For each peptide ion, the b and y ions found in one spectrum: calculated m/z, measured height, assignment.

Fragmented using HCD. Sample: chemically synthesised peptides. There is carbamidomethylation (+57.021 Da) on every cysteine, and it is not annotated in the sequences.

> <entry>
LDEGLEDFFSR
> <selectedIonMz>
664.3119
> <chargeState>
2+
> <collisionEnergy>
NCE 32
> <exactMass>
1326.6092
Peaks
1214.532[45.4] (y_10)
1099.505[26.6] (y_9)
970.463[100.0] (y_8)
913.441[25.0] (y_7)
800.357[85.2] (y_6)
671.315[43.8] (y_5)
607.770[1.9] (y_10^2+)
556.288[45.5] (y_4)
528.266[2.5] (b_5)
415.182[12.5] (b_4)
409.219[14.5] (y_3)
358.161[11.9] (b_3)
262.151[14.3] (y_2)
229.118[47.0] (b_2)
175.119[14.9] (y_1)

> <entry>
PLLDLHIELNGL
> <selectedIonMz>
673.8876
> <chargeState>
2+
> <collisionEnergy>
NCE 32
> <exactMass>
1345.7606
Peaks
1136.631[30.3] (y_10)
1044.609[14.7] (b_9)
931.525[60.1] (b_8)
908.520[10.5] (y_8)
802.482[44.2] (b_7)
689.398[83.6] (b_6)
608.340[15.6] (b_11^2+)
522.808[14.8] (b_9^2+)
466.266[100.0] (b_8^2+)
439.255[38.3] (b_4)
345.203[16.5] (b_6^2+)
303.166[10.6] (y_3)
211.144[99.6] (b_2)
189.123[42.0] (y_2)
132.102[17.1] (y_1)

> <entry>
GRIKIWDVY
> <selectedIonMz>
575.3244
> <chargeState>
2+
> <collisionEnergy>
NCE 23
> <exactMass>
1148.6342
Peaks
968.568[4.8] (b_8)
869.499[13.2] (b_7)
754.472[5.9] (b_6)
582.256[2.9] (y_4)
568.393[8.7] (b_5)
484.787[100.0] (b_8^2+)
455.309[3.5] (b_4)
435.253[21.3] (b_7^2+)
396.177[1.2] (y_3)
377.740[2.4] (b_6^2+)
281.150[8.3] (y_2)
214.130[1.5] (b_2)
182.081[9.6] (y_1)

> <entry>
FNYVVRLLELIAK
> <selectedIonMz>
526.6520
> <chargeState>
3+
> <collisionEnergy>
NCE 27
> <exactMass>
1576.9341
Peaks
892.504[0.9] (b_7)
799.529[0.8] (y_7)
715.940[42.0] (y_12^2+)
686.445[0.8] (y_6)
658.919[100.0] (y_11^2+)
577.387[27.9] (y_10^2+)
573.361[5.3] (y_5)
527.853[33.8] (y_9^2+)
478.319[5.6] (y_8^2+)
444.318[2.8] (y_4)
425.182[4.2] (b_3)
331.234[1.6] (y_3)
262.119[22.9] (b_2)
218.150[5.1] (y_2)
147.113[4.1] (y_1)

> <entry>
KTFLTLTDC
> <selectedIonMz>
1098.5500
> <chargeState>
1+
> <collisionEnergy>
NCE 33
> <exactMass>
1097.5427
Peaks
920.509[68.9] (b_8)
805.482[36.9] (b_7)
722.339[12.1] (y_6)
704.434[100.0] (b_6)
609.255[22.3] (y_5)
591.350[95.5] (b_5)
508.207[20.3] (y_4)
490.302[84.2] (b_4)
395.123[44.1] (y_3)
377.218[23.9] (b_3)
294.075[46.1] (y_2)
230.150[36.2] (b_2)
179.048[67.4] (y_1)

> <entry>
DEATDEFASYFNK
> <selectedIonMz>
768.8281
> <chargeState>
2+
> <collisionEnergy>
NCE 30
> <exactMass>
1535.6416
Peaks
1292.579[13.7] (y_11)
1221.542[20.3] (y_10)
1120.495[25.7] (y_9)
1005.468[17.2] (y_8)
876.425[29.0] (y_7)
729.357[30.6] (y_6)
658.320[26.6] (y_5)
571.287[17.4] (y_4)
532.189[3.9] (b_5)
417.162[11.7] (b_4)
408.224[50.4] (y_3)
316.114[74.7] (b_3)
261.156[65.2] (y_2)
245.077[100.0] (b_2)
147.113[31.2] (y_1)

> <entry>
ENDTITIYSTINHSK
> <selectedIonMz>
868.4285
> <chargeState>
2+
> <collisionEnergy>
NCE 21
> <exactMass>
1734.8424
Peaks
1163.605[92.4] (y_10)
1062.558[32.7] (y_9)
949.474[100.0] (y_8)
787.383[19.3] (b_7)
786.410[37.3] (y_7)
746.886[9.6] (y_13^2+)
689.372[18.8] (y_12^2+)
674.299[17.4] (b_6)
573.251[24.0] (b_5)
485.247[12.5] (y_4)
460.167[19.2] (b_4)
147.113[4.7] (y_1)

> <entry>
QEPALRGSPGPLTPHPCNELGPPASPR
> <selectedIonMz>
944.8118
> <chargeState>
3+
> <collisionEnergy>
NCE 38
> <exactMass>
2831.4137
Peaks
1538.807[8.0] (b_15)
1528.733[15.2] (y_14)
1431.680[5.8] (y_13)
1304.696[13.8] (b_13)
1294.621[100.0] (y_12)
1288.164[4.0] (y_25^2+)
1203.648[8.7] (b_12)
1197.568[16.4] (y_11)
1037.537[19.3] (y_10)
993.511[19.9] (b_10)
923.495[11.3] (y_9)
839.437[7.2] (b_8)
815.394[2.8] (y_15^2+)
794.452[36.0] (y_8)
695.383[2.3] (b_6)
681.368[42.4] (y_7)
624.346[27.6] (y_6)
545.786[3.6] (b_11^2+)
527.294[7.3] (y_5)
359.204[9.4] (y_3)
355.161[3.3] (b_3)
272.172[11.9] (y_2)
175.119[14.2] (y_1)